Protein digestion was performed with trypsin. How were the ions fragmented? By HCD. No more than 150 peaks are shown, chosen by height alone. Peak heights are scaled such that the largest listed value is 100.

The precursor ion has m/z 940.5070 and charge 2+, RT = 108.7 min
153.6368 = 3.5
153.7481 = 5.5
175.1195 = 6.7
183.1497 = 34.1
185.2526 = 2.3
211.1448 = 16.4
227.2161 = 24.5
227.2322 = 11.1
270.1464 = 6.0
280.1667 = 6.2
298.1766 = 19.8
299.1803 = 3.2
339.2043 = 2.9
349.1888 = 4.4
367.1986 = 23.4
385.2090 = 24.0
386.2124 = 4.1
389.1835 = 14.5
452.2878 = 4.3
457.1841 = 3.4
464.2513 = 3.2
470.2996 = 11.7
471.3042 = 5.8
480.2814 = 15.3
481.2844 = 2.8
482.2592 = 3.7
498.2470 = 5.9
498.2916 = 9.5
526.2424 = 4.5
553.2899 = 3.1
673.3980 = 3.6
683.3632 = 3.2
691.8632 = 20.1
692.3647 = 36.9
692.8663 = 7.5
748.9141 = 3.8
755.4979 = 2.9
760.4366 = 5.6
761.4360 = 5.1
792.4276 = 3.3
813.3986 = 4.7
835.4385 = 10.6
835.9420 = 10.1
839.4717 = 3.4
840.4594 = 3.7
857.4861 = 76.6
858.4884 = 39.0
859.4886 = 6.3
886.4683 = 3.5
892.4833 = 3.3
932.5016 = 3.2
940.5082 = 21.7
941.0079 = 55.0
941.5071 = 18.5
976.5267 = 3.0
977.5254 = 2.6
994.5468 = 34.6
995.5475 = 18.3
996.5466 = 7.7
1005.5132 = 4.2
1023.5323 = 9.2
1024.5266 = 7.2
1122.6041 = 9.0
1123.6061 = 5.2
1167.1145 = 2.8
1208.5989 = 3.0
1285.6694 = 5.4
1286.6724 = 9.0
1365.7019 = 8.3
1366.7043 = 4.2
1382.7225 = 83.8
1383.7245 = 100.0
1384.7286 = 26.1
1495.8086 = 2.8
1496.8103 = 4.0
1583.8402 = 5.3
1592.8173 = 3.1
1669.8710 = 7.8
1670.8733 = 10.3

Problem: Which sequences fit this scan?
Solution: PISSLPYQHPSGSIQIR
Estimated probability: 0.99

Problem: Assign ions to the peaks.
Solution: 1383.7245 [y12 13C] | 1382.7225 [y12] | 857.4861 [y8] | 858.4884 [y8 13C] | 994.5468 [y9] | 183.1497 [a2] | 1384.7286 [y12 13C2] | 385.2090 [b4] | 367.1986 [b4-H2O] | 940.5082 [precursor++] | 691.8632 [y12++] | 298.1766 [b3] | 995.5475 [y9 13C] | 211.1448 [b2] | 480.2814 [b5-H2O] | 389.1835 [internal PYQ] | 470.2996 [a5] | 835.4385 [y15++] | 1670.8733 [y15 13C] | 835.9420 [y15++ 13C] | 498.2916 [b5] | 1023.5323 [b9] | 1122.6041 [y10] | 1365.7019 [y12-NH3] | 1669.8710 [y15] | 996.5466 [y9 13C2] | 1024.5266 [b9 13C] | 175.1195 [y1] | 859.4886 [y8 13C2] | 280.1667 [b3-H2O] | 471.3042 [a5 13C] | 760.4366 [y7] | 1285.6694 [y11] | 1123.6061 [y10 13C] | 761.4360 [y7 13C] | 526.2424 [internal PYQH] | 1005.5132 [b9-H2O] | 1366.7043 [y12-NH3 13C] | 386.2124 [b4 13C] | 1496.8103 [y13 13C] | 840.4594 [y8-NH3] | 673.3980 [y6] | 886.4683 [b8] | 839.4717 [y8-H2O] | 299.1803 [b3 13C] | 553.2899 [y10-NH3++] | 1592.8173 [b15] | 976.5267 [y9-H2O] | 481.2844 [b5-H2O 13C] | 1495.8086 [y13] | 977.5254 [y9-H2O 13C]

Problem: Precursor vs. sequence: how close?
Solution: The calculated m/z comes out at 940.5049, for an error of +2.3 ppm.

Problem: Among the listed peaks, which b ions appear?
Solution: b2, b3, b4, b5, b8, b9 and b15.

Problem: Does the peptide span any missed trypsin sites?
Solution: No site was missed.